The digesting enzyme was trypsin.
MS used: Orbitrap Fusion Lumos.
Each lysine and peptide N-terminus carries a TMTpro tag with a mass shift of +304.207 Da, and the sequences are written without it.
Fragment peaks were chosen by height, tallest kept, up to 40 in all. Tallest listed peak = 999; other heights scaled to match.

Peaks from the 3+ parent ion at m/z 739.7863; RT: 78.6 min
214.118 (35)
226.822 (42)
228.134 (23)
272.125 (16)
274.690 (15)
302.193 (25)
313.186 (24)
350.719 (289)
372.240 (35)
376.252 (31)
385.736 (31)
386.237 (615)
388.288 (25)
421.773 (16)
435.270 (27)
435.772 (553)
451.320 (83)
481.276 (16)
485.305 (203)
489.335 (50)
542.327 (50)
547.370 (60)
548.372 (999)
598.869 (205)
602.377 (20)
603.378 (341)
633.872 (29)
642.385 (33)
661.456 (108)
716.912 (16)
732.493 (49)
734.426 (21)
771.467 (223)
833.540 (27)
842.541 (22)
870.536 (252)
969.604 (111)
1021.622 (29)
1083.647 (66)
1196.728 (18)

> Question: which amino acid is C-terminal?
Residue: lysine (K).

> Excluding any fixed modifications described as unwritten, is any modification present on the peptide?
Negative.

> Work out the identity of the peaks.
y1 +K	451.320
y2 +P	548.372
y2 2+	274.690
y3 +I	661.456
y4 +A	732.493
y5 +T	833.540
y7 +ST	1021.622
b1 +A	376.252
b2 +I	489.335
b3 +N	603.378
b5 +PA	771.467
b6 +V	870.536
b7 +V	969.604
b8 +N	1083.647
b9 +I	1196.728
a6	842.541
int(VN)	214.118
int(IN)	228.134
int(VVN)	313.186
int(PAVVN)	481.276

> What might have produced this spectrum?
{"AINPAVVNISTTAIPK": "secure"}